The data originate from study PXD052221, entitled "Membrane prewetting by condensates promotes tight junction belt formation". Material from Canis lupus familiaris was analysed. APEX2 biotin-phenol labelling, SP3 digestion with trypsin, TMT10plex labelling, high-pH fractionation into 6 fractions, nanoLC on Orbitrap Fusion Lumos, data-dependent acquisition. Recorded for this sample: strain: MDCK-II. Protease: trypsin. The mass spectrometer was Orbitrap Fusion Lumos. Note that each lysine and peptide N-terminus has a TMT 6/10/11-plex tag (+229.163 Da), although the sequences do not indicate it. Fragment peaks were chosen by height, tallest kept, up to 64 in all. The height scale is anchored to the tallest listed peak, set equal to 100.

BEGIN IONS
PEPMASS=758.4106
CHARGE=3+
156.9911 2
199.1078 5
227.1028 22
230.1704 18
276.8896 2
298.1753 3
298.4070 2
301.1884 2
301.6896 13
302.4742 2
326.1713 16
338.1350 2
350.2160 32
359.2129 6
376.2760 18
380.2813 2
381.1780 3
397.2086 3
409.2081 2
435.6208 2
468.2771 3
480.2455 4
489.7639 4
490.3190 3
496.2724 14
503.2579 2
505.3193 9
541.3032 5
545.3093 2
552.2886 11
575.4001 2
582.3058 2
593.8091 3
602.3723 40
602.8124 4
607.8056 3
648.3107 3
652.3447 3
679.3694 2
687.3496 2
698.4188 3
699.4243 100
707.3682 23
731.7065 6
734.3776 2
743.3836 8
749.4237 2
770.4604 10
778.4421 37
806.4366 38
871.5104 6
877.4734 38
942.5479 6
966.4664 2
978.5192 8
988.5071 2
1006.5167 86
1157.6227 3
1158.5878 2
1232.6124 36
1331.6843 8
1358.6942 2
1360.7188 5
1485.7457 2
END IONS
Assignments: 376.2760 -> y1, 505.3193 -> y2, 602.3723 -> y3, 301.6896 -> y3²⁺, 699.4243 -> y4, 350.2160 -> y4²⁺, 770.4604 -> y5, 871.5104 -> y6, 942.5479 -> y7, 359.2129 -> b1, 496.2724 -> b2, 707.3682 -> b5, 806.4366 -> b6, 877.4734 -> b7, 1006.5167 -> b8, 552.2886 -> b9²⁺, 1232.6124 -> b10, 1331.6843 -> b11, 988.5071 -> b8-H2O, 607.8056 -> b10-H2O²⁺, 1485.7457 -> b13-H2O, 743.3836 -> b13-H2O²⁺, 468.2771 -> a2, 679.3694 -> a5, 778.4421 -> a6, 978.5192 -> a8, 199.1078 -> internal EP-CO, 227.1028 -> internal EP, 326.1713 -> internal PEV, 397.2086 -> internal VAEP, 230.1704 -> intact tag
Matches:
#1 EHGPGVAEPEVATAPPEK [99%]
PTMs: only the fixed ones
Formula: C95[13C]8H163N23[15N]2O32
Calculated monoisotopic mass: 2272.2105 Da
Mass error: -0.2 ppm
Bond coverage: 15 of 17
Neutral mass: 2272.210 Da
Residues whose order the peaks leave open: G3-G5